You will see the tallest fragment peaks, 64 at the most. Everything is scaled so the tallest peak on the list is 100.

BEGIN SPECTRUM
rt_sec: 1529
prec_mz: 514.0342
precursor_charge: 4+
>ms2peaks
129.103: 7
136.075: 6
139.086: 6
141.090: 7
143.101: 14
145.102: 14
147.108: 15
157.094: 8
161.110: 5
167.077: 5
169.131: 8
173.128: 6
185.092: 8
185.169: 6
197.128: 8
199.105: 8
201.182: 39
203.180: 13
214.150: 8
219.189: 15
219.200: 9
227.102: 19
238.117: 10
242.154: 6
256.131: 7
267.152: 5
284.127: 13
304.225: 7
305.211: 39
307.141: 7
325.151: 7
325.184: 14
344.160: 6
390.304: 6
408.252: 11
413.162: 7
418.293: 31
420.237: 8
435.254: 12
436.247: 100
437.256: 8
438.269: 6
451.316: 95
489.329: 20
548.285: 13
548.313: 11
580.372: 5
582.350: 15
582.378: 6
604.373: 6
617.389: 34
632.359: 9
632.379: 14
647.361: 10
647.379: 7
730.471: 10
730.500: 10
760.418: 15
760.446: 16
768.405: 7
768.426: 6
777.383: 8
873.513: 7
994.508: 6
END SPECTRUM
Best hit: [iTRAQ8plex]-MPVQLVSPEGEMK[iTRAQ8plex]
Assignment confidence: 99%
PTMs: an iTRAQ 8-plex tag on the N-terminus and an iTRAQ 8-plex tag on K13 | Calculated monoisotopic mass: 2052.1209 Da | Precursor error: -6.4 ppm | Share of listed intensity explained: 40% | Backbone bonds with an ion: 8 of 12 | Neutral mass: 2052.108 Da
Annotated peaks: b1 436.247, y1 451.316, intact tag 305.211, b4 760.446, y2 582.350, b3 632.379, int. PVQ 325.184, a1 408.252, y9(2+) 647.361, b5 873.513, int. PEGE 413.162, a3 604.373, y4 768.426, y6 994.508, int. PVQL 438.269

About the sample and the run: Derived from Arachis hypogaea. Sample conditions: run type: fraction series; material: shell; extract: high-pH reversed-phase peptide fraction; itraq channels: mixed treatment conditions. Protease: trypsin. Spectrometer: TripleTOF 5600.